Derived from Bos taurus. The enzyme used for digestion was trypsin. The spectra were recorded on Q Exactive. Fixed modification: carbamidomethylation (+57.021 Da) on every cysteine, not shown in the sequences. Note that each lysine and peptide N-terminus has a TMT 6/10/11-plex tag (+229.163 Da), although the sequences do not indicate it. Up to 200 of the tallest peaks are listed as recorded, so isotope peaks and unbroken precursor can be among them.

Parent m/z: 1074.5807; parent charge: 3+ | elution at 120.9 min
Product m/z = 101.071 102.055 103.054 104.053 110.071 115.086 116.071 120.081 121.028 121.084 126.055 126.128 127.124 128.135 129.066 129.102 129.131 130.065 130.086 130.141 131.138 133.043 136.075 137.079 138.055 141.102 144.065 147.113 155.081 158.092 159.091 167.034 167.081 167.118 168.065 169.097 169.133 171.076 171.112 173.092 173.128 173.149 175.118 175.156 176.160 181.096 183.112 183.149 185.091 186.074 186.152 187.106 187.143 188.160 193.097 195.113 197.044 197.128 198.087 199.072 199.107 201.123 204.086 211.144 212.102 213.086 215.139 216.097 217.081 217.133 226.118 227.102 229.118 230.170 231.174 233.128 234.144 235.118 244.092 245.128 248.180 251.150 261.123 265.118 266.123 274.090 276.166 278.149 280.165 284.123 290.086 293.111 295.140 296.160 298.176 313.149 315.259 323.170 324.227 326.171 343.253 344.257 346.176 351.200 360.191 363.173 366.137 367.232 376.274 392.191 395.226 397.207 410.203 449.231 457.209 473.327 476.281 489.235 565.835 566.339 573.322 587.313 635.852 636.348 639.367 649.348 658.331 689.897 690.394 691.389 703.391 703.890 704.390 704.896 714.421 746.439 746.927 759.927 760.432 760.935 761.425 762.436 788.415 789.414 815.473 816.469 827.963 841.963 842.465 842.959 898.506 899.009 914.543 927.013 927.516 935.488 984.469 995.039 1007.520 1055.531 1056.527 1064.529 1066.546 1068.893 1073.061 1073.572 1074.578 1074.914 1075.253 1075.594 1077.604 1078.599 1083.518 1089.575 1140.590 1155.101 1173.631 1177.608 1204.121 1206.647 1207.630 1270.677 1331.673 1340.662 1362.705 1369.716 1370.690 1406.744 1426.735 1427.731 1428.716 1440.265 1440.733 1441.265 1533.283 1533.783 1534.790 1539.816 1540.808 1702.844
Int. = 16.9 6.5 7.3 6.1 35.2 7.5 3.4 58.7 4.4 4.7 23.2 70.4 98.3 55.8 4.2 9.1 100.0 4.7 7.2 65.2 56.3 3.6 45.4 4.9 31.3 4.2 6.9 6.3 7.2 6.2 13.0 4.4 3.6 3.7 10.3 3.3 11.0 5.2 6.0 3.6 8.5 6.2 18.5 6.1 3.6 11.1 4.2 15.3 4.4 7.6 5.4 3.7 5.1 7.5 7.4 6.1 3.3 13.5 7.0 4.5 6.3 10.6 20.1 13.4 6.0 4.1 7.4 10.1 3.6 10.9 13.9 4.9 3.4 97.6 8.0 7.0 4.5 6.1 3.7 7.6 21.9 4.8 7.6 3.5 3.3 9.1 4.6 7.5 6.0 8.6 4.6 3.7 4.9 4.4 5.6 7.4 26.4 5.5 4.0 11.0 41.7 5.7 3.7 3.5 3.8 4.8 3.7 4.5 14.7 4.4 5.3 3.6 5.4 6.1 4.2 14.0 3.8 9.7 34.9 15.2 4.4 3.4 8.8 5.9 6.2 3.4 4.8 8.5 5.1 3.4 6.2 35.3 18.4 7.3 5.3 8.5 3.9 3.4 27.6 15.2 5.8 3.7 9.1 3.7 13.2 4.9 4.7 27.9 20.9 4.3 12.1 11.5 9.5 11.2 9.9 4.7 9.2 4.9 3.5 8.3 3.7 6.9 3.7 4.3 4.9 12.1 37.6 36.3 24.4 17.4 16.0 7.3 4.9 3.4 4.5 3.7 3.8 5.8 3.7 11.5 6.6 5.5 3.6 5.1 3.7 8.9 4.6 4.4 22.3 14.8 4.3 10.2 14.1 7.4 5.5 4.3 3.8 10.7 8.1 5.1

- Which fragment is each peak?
  175.118 -> y(1) +R | 714.421 -> y(6) | 815.473 -> y(7) +T | 914.543 -> y(8) +V | 1077.604 -> y(9) +Y | 1206.647 -> y(10) +E | 1369.716 -> y(11) +Y | 1426.735 -> y(12) +G | 1539.816 -> y(13) +L | 343.253 -> b(1) +I | 565.835 -> b(6)++ | 639.367 -> b(7)++ +F | 703.890 -> b(8)++ +E | 760.432 -> b(9)++ +L | 841.963 -> b(10)++ +Y | 898.506 -> b(11)++ +L | 927.013 -> b(12)++ +G | 158.092 -> y(1)-NH3 | 315.259 -> a(1) | 1074.578 -> precursor+++ | 788.415 -> internal PSKMD | 935.488 -> internal PSKMDF | 101.071 -> imm(Q) | 102.055 -> imm(E) | 104.053 -> imm(M) | 120.081 -> imm(F) | 136.075 -> imm(Y) | 230.170 -> whole tag | 126.128 -> tag reporter | 127.124 -> tag reporter | 128.135 -> tag reporter | 129.131 -> tag reporter | 130.141 -> tag reporter | 131.138 -> tag reporter | 121.084 -> imm(F) isotope | 137.079 -> imm(Y) isotope | 231.174 -> whole tag isotope | 344.257 -> b(1) isotope | 566.339 -> b(6)++ isotope | 704.390 -> b(8)++ isotope | 704.896 -> b(8)++ 2nd isotope | 760.935 -> b(9)++ isotope | 789.414 -> internal PSKMD isotope | 816.469 -> y(7) isotope | 842.465 -> b(10)++ isotope | 842.959 -> b(10)++ 2nd isotope | 899.009 -> b(11)++ isotope | 927.516 -> b(12)++ isotope | 1074.914 -> precursor+++ isotope | 1075.253 -> precursor+++ 2nd isotope | 1075.594 -> precursor+++ 3rd isotope | 1078.599 -> y(9) isotope | 1427.731 -> y(12) isotope | 1540.808 -> y(13) isotope

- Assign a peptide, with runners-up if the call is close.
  {"IPSKMDFELYLGYEYVTALQNLR": "99%"}

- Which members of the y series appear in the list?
  y1, y6, y7, y8, y9, y10, y11, y12 and y13.